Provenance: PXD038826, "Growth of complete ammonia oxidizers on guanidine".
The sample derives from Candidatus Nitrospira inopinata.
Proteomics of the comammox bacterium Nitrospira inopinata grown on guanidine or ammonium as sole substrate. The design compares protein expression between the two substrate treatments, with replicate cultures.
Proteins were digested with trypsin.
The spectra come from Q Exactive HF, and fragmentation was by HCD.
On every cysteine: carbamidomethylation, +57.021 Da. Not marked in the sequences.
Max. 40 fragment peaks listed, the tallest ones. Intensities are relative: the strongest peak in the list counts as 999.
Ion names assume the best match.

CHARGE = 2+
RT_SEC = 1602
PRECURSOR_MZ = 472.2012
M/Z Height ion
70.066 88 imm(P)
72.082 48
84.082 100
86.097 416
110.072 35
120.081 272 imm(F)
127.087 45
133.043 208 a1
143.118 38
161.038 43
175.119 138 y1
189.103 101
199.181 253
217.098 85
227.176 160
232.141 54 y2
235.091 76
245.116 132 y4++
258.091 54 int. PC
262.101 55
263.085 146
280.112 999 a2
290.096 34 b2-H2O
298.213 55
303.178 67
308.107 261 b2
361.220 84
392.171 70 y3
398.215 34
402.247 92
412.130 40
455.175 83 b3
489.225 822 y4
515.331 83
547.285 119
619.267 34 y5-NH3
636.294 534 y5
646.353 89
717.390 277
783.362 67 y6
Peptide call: CFFPCGR
Confidence: very high, 99%
Mass error: +4.0 ppm
Explained intensity: 60%
Backbone bonds with an ion: 6 of 6
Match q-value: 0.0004
Protein: Uncharacterized protein (NITINOP_1582, A0A0S4KTC6)
Location: 125-131
Likely interfering peptide: LLAVADVSR, 2+, precursor 472.28. Ions: 227.176 b2, 298.213 b3, 361.220 y3, 547.285 y5, 646.353 y6, 717.390 y7